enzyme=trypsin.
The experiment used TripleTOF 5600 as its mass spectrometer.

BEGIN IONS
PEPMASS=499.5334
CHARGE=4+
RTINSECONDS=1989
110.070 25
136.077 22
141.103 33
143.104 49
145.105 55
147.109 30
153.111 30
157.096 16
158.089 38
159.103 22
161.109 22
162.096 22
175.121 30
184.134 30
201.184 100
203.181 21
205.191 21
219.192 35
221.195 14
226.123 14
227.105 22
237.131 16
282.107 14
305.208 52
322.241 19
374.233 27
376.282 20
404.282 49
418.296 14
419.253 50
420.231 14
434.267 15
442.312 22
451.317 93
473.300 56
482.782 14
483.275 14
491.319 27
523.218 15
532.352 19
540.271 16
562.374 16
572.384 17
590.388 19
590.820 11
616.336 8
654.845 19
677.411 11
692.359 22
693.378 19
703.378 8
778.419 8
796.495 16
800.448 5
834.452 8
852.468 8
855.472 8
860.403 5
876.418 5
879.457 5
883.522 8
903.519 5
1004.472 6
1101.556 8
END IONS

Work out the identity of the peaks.
451.317: y1+
677.411: y3+
482.782: y5++
590.820: y7++
654.845: y8++
703.378: y9++
404.282: b1+
491.319: b2+
590.388: b3+
473.300: b2-H2O+
376.282: a1+

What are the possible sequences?
  (itraq8)-VSVPQTDMRPEK(itraq8) [99%]

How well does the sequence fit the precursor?
Referenced to the computed m/z of 499.5343, the error is -1.8 ppm.

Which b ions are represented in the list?
b1, b2 and b3.

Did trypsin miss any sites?
Missed sites: 0.